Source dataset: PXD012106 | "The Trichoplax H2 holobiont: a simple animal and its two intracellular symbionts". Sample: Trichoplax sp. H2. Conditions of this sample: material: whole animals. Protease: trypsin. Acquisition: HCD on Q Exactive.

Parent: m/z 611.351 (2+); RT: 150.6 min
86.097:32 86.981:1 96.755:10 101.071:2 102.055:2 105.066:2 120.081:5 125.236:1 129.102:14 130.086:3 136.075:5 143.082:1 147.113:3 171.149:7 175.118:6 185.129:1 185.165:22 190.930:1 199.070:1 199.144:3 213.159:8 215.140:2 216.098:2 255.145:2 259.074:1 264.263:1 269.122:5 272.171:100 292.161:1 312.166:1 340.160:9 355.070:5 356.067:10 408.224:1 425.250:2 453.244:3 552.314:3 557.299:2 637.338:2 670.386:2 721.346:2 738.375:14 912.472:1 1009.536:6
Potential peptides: {"IVPGNALVADPR": "99%"}
Formula: C54H92N16O16
Observed mass: 1220.687 Da
Residues whose order the peaks leave open: I1-V2, P3-A6, V8-D10
Marked peaks: {"272.171": "y2", "86.097": "immonium L/I", "185.165": "a2", "340.160": "int(PGNA)", "213.159": "b2", "1009.536": "y10", "175.118": "y1", "269.122": "int(PGN)", "453.244": "int(PGNAL)", "552.314": "b6", "255.145": "y2-17", "557.299": "y5", "670.386": "y6", "185.129": "int(AL)"}